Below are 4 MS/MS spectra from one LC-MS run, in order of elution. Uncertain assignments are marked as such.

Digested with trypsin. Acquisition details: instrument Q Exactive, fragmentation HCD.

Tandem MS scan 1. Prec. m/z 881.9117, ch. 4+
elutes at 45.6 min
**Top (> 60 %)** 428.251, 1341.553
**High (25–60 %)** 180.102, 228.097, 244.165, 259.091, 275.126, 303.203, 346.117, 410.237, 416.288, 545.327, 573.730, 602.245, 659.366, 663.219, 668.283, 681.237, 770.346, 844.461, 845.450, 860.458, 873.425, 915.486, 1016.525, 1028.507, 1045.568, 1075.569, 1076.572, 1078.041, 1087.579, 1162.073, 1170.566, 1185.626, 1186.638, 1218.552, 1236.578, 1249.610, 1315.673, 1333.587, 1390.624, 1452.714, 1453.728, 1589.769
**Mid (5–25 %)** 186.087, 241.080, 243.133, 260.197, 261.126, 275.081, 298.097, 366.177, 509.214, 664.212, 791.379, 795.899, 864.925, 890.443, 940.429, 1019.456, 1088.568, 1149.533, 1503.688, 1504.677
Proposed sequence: TSM(ox)C(cam)NAMEDMGLVIEVHHHEVATAGQNEIGVK at M+1
Probability correct: 90%
Labelled peaks: 844.46: y8 | 1087.58: y11 | 303.20: y3 | 1186.64: y12 | 416.29: y4 | 346.12: internal C(cam)NA | 1075.57: y20-NH3 2+ | 545.33: y5 | 1016.53: y10 | 681.24: b6 | 659.37: y6 | 663.22: b6-H2O | 915.49: y9 | 1315.67: y13 | 366.18: internal EVH | 664.21: b6-NH3

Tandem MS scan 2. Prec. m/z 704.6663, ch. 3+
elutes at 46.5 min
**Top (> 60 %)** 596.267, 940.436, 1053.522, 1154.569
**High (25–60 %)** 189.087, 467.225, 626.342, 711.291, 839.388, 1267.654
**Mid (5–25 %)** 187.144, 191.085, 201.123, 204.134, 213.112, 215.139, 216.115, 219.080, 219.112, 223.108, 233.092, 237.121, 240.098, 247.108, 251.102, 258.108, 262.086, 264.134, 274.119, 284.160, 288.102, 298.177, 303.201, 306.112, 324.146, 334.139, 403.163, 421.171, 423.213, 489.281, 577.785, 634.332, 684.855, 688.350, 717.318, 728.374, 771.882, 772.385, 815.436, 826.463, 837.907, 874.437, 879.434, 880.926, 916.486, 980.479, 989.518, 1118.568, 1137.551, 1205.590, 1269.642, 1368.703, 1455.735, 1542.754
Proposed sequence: STYSMSSTLTLTKDEYER
Probability correct: 99%
Labelled peaks: 1154.57: y9 | 940.44: y7 | 1053.52: y8 | 596.27: y4 | 839.39: y6 | 711.29: y5 | 1267.65: y10 | 189.09: b2 | 467.23: y3 | 219.08: internal SM | 191.09: internal SM-CO | 1368.70: y11 | 251.10: internal YS | 334.14: b3-H2O | 223.11: internal YS-CO | 187.14: internal TL-CO | 215.14: internal TL | 1455.74: y12 | 1542.75: y13 | 772.39: y13 2+ isotope | 306.11: internal SMS | 771.88: y13 2+ | 634.33: y10 2+ | 880.93: y15 2+ | 288.10: internal SMS-H2O | 421.17: b4-H2O | 577.79: y9 2+ | 1137.55: y9-NH3 | 728.37: y12 2+ | 233.09: internal YS-H2O | 684.86: y11 2+

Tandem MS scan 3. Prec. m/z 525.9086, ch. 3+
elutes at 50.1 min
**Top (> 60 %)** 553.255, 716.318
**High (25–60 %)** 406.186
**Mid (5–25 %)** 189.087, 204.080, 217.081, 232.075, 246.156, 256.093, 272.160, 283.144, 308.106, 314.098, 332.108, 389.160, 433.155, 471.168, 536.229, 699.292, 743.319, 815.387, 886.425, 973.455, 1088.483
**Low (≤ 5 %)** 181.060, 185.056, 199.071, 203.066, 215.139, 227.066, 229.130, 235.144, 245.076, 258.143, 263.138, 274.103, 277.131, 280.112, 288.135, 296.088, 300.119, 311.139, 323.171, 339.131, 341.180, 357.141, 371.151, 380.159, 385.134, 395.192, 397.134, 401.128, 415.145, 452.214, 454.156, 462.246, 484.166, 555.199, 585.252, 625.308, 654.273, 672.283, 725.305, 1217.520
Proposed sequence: (cam)-LTSEDSAVYFC(cam)AR
Probability correct: 65%
Labelled peaks: 716.32: y5 | 553.26: y4 | 406.19: y3 | 815.39: y6 | 389.16: y3-NH3 | 283.14: internal YF-CO | 246.16: y2 | 332.11: internal SED | 189.09: internal TS | 973.46: y8 | 1088.48: y9 | 217.08: internal SE | 886.43: y7 | 308.11: internal FC(cam) | 743.32: b7-H2O | 699.29: y5-NH3 | 536.23: y4-NH3 | 232.08: internal C(cam)A | 314.10: internal SED-H2O | 471.17: internal YFC(cam) | 204.08: internal C(cam)A-CO | 272.16: b2 | 256.09: internal DSA-H2O | 433.16: internal TSED | 229.13: y2-NH3 | 235.14: internal VY-CO | 672.28: b6-H2O | 311.14: internal YF | 199.07: internal SE-H2O | 274.10: internal DSA | 1217.52: y10 | 227.07: internal ED-H2O | 245.08: internal ED | 585.25: b5-H2O | 341.18: b3-H2O | 185.06: internal DS-H2O | 203.07: internal DS | 263.14: internal VY | 280.11: internal FC(cam)-CO | 277.13: y4 2+ | 258.14: internal SAV

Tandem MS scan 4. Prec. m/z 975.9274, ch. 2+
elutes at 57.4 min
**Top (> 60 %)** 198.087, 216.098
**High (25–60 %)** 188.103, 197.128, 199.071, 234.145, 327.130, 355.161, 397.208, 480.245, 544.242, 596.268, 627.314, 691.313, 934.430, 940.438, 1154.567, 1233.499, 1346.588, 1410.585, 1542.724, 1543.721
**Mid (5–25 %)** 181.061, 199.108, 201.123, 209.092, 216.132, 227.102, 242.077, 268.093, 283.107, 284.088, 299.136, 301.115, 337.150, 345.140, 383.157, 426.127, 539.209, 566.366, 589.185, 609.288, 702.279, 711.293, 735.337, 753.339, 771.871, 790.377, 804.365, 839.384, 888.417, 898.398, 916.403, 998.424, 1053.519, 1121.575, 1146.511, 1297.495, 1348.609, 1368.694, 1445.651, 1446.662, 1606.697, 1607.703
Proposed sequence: NTEPVLDSD(-h2o)GSYFM(ox)YSK
Probability correct: 40%
Lower-ranked matches: NTEPVLD(-h2o)SDGSYFM(ox)YSK (prob. 35%); NTEPVLDS(-h2o)DGSYFM(ox)YSK (prob. 10%)
Labelled peaks (first sequence): 216.10: b2 | 198.09: b2-H2O | 1346.59: y12-CH4SO | 199.07: b2-NH3 | 327.13: b3-H2O | 397.21: y3 | 234.15: y2 | 1410.59: y12 | 480.25: y4-CH4SO | 934.43: y8-CH4SO | 1233.50: y11-CH4SO | 544.24: y4 | 627.31: y5-CH4SO | 188.10: a2 | 691.31: y5 | 998.42: y8 | 1297.50: y11 | 345.14: b3 | 1607.70: y14 isotope | 790.38: y6-CH4SO | 839.38: b8-NH3 | 1606.70: y14 | 609.29: internal PVLDSD(-h2o) | 216.13: y2-H2O | 1446.66: y13-CH4SO isotope | 242.08: internal SD(-h2o)G | 1445.65: y13-CH4SO